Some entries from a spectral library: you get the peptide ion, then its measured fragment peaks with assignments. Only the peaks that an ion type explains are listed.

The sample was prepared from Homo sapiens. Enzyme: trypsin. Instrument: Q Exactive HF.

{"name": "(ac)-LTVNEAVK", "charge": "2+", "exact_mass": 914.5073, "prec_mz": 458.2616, "msms": [[128.107, 999, "a1+"], [129.102, 270, "y1-H2O+"], [130.087, 131, "y1-NH3+"], [147.113, 213, "y1+"], [171.114, 26, "int. AV"], [173.129, 115, "int. TV-CO"], [183.114, 36, "int. TV-H2O"], [201.124, 110, "int. TV"], [214.119, 50, "int. VN"], [229.156, 100, "a2+"], [239.140, 108, "b2-H2O+"], [244.094, 104, "int. NE"], [246.181, 54, "y2+"], [257.152, 65, "b2+"], [315.130, 129, "int. NEA"], [317.218, 66, "y3+"], [343.162, 51, "int. VNE"], [414.197, 104, "int. VNEA"], [444.213, 29, "int. TVNE"], [446.261, 37, "y4+"], [560.306, 124, "y5+"], [659.375, 210, "y6+"], [760.422, 188, "y7+"]]}
Assignment confidence: probable, 85%